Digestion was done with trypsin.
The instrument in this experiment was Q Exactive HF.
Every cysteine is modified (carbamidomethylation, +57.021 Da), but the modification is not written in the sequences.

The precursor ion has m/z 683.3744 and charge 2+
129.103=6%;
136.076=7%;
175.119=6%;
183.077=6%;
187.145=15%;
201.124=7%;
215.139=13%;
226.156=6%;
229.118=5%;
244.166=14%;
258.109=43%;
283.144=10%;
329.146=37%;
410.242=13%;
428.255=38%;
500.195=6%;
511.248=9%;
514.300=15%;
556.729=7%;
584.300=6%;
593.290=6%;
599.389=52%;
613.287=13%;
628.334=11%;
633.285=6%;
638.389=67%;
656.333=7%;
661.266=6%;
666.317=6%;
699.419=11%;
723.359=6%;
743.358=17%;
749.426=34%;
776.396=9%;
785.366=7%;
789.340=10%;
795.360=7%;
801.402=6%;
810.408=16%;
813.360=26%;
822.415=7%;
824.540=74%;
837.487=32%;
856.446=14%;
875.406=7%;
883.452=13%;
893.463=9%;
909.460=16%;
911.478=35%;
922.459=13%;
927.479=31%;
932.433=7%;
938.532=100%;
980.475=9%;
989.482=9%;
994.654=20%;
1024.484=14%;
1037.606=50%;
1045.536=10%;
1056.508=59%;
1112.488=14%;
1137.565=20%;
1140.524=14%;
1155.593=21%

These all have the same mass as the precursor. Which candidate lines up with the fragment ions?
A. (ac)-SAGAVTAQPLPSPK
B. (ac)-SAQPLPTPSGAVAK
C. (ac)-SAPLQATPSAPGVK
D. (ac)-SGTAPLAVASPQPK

The answer is A. Count the b and y ions that match: 8 for A, 2 for B, 0 for C and 1 for D.

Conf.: secure
Peak identities:
129.103: y1-H2O
183.077: b2-H2O
226.156: y2-H2O
244.166: y2
258.109: b3
329.146: b4
410.242: y4-H2O
428.255: y4
511.248: b6-H2O
638.389: y6
749.426: y7-NH3
837.487: y8
938.532: y9
1037.606: y10